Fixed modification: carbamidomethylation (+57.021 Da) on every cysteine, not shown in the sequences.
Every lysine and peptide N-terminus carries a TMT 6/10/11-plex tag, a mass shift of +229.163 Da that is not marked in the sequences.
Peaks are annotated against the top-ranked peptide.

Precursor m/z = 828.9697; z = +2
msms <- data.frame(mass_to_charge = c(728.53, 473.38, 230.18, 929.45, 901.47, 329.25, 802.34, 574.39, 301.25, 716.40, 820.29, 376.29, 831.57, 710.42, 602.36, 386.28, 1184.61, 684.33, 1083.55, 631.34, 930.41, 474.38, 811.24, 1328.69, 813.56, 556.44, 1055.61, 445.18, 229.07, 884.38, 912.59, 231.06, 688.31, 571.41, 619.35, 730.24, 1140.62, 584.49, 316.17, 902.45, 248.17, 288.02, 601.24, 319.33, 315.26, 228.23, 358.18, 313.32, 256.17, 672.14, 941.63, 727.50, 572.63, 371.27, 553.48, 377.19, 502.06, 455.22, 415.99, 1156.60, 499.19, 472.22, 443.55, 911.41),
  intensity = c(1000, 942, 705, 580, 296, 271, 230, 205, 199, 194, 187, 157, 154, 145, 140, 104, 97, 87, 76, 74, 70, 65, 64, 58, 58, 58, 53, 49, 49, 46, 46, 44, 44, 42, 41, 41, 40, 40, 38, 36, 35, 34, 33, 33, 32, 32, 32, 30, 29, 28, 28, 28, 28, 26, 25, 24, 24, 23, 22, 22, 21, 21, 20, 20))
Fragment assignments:
376.29 y1
473.38 y2
574.39 y3
631.34 y4
728.53 y5
941.63 y7
1328.69 y11
329.25 b1
386.28 b2
602.36 b4
716.40 b5
929.45 b7
1083.55 b9
556.44 y3-H2O
710.42 y5-H2O
911.41 b7-H2O
301.25 a1
688.31 a5
802.34 a6
901.47 a7
1156.60 a10
1184.61 b10 or y9
820.29 p-H2O(2+)
377.19 y1+i
474.38 y2+i
930.41 b7+i
Likeliest peptide: VGSENNVPGTPK - 99%
PTMs: only the fixed ones
Elemental formula: C66[13C]8H123N17[15N]2O23
Error: +0.0 ppm
Matched intensity: 71%
Backbone bonds with an ion: 9 of 11
Organism: Mus musculus
Stretches of unproven order: S3-E4, N6-V7

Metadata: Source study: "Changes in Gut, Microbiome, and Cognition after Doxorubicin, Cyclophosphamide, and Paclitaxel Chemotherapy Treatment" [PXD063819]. Organism(s): Mus musculus. Digested with trypsin. Recorded on Orbitrap Eclipse. Low-resolution MS/MS; allow 0.5 m/z on fragment masses.